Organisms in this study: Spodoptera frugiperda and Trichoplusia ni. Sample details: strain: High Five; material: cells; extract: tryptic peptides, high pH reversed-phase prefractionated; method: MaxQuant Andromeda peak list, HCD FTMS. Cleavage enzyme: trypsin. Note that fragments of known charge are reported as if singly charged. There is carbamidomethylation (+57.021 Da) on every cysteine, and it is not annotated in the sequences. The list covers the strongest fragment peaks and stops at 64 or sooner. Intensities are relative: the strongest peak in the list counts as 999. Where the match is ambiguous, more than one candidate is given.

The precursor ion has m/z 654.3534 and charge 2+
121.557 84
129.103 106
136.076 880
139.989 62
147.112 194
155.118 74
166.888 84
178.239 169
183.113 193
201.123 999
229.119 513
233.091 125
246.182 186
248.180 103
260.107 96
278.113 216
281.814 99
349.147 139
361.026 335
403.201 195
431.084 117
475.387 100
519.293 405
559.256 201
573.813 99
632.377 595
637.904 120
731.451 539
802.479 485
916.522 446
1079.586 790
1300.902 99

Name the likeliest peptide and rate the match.
EVYNAVLSWVK
Probability correct: 99%

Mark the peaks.
* 129.103 = y_1-H2O
* 136.076 = Imm-Y
* 147.112 = y_1
* 201.123 = a_2
* 229.119 = b_2
* 246.182 = y_2
* 278.113 = int(YN)
* 519.293 = y_4
* 559.256 = b_5-H2O
* 632.377 = y_5
* 731.451 = y_6
* 802.479 = y_7
* 916.522 = y_8
* 1079.586 = y_9

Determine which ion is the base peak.
The ion observed at m/z 201.123 is a_2. It represents the first 2 residues (EV), charge 1+, minus CO.

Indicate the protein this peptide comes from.
Kelch-like protein diablo (LOC113495062, A0A7E5VMB9, Trichoplusia ni), residues 245 to 255.

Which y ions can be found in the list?
y1, y2, y4, y5, y6, y7, y8 and y9.

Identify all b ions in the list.
b2.